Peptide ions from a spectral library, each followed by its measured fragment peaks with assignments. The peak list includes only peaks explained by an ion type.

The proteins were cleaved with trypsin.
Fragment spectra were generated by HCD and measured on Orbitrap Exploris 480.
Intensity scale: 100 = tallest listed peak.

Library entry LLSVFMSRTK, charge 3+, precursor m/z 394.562
120.081	38	imm. F
129.102	3	y1-H2O
130.086	2	y1-NH3
147.113	2	y1
159.113	80	int. SV-CO
173.128	5	int. LS-CO
183.113	1	int. LS-H2O
187.107	20	int. SV
199.180	45	a2
201.123	7	int. LS
219.149	5	int. VF-CO
227.175	9	b2
247.144	2	int. VF
248.160	2	y2
251.121	7	int. FM-CO
279.116	2	int. FM
282.181	6	int. LSV-H2O
296.197	2	b3-H2O
300.192	1	int. LSV
311.670	2	y5 2+
314.208	1	b3
334.176	4	int. SVF
376.198	1	y6-H2O 2+
385.204	24	y6 2+
404.261	2	y3
434.738	7	y7 2+
473.282	2	y4-H2O
474.267	2	y4-NH3
478.255	10	y8 2+
491.293	29	y4
522.250	2	int. FMSR
525.789	1	y9-H2O 2+
534.797	3	y9 2+
604.325	2	y5-H2O
605.305	2	y5-NH3
622.334	53	y5
751.392	4	y6-H2O
752.375	7	y6-NH3
769.402	100	y6
868.470	11	y7
955.502	9	y8
Match confidence: confident